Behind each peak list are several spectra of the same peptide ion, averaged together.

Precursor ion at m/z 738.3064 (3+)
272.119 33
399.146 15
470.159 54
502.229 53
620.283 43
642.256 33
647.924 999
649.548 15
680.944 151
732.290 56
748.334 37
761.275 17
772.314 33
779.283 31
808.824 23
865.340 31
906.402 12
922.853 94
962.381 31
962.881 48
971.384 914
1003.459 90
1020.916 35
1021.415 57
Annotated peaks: y6 at 620.283, y7 at 748.334, y9 at 906.402, y10 at 1003.459, y10++ at 502.229, y14++ at 772.314, y16++ at 865.340, y17++ at 922.853, y18++ at 971.384, y18+++ at 647.924, y19++ at 1020.916, y19+++ at 680.944, b3 at 272.119, y12-NH3++ at 642.256, y18-H2O++ at 962.381, precursor-H2O+++ at 732.290, int PN(deam)DA at 399.146, y18-H2O++ M+1 at 962.881, y19++ M+1 at 1021.415
Proposed sequence: GDVPN(deam)DANEHC(cam)PGTQSEEAGK
Reliability: 85%
Close rivals: none found
Chemical formula: C87H133N27O39S
Monoisotopic mass: 2211.8975 Da
Intensity explained: 95%
Order not shown by the fragments: G1-D2, D6-A7, N8-C11, G13-T14, S16-K21

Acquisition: Taxon: Zea mays. Fragmentation mode: CID.